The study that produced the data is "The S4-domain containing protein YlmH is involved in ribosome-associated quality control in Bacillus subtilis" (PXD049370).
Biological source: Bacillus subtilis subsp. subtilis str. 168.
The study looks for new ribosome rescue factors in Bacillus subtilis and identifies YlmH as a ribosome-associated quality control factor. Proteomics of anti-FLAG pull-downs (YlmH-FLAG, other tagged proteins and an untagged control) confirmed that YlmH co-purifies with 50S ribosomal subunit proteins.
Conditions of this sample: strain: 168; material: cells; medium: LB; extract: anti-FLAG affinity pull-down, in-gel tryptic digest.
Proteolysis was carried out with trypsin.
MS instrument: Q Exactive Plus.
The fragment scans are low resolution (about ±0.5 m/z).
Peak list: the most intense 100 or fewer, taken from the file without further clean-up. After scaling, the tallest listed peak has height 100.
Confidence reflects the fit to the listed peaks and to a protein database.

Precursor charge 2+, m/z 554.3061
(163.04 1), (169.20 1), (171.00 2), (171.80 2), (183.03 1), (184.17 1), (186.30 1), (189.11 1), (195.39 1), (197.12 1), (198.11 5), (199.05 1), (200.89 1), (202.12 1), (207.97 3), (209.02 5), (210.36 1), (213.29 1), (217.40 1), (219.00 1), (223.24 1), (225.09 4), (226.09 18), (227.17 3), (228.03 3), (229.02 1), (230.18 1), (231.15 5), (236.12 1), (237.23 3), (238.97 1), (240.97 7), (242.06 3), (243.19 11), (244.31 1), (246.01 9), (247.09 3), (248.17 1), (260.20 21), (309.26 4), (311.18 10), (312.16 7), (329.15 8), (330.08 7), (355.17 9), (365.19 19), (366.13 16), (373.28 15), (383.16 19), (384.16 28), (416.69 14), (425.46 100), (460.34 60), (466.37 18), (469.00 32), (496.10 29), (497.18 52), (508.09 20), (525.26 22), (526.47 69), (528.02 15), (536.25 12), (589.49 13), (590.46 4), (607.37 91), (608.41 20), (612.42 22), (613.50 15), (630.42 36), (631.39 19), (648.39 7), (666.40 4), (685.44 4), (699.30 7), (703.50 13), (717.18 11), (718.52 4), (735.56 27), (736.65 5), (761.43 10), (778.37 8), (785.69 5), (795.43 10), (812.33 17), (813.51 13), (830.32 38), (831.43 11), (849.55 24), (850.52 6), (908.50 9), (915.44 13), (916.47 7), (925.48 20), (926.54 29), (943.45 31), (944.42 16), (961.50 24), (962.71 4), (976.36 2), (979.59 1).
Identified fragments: 425.46 -> y7++, 607.37 -> y5, 460.34 -> y4, 943.45 -> b8-H2O, 735.56 -> y6, 849.55 -> y7, 961.50 -> b8, 260.20 -> y2, 608.41 -> y5 isotope, 944.42 -> b8-H2O isotope, 373.28 -> y3, 243.19 -> y2-NH3, 355.17 -> b3-H2O, 240.97 -> b2-H2O, 648.39 -> b5, 850.52 -> y7 isotope, 231.15 -> a2, 736.65 -> y6 isotope
Call: EENKFSLLK
Confidence: 99%
PTMs: none
Monoisotopic mass: 1106.5972 Da
Explained intensity: 36%
Species: Bacillus subtilis